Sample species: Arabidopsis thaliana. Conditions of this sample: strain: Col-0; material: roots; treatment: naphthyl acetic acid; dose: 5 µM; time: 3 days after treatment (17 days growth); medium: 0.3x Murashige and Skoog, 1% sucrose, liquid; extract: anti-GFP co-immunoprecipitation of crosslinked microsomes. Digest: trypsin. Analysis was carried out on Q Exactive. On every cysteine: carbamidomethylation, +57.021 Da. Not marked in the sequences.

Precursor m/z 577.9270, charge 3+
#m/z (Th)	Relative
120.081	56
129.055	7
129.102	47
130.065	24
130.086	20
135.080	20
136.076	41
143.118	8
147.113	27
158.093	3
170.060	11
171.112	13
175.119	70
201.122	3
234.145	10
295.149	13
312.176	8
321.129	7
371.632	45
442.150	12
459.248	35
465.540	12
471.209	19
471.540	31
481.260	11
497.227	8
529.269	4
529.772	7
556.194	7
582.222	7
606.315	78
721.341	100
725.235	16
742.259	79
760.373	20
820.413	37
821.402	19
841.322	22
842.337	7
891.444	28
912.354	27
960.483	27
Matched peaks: y1 +R = 175.119 | y2 +H = 312.176 | y3 +F = 459.248 | y4 +F = 606.315 | y5 +D = 721.341 | y6 +V = 820.413 | y7 +A = 891.444 | b4 = 442.150 | b5 +N = 556.194 | b7 +AD = 742.259 | b7++ = 371.632 | b8 +V = 841.322 | b9 +A = 912.354 | y1-NH3 = 158.093 | y2-NH3 = 295.149 | b7-NH3 = 725.235 | internal VA-CO = 143.118 | internal VA = 171.112 | immonium F = 120.081
First choice: CSGHNADVAVDFFHR
Certainty: firm
Elemental formula: C74H106N24O23S
Calculated mass: 1730.7583 Da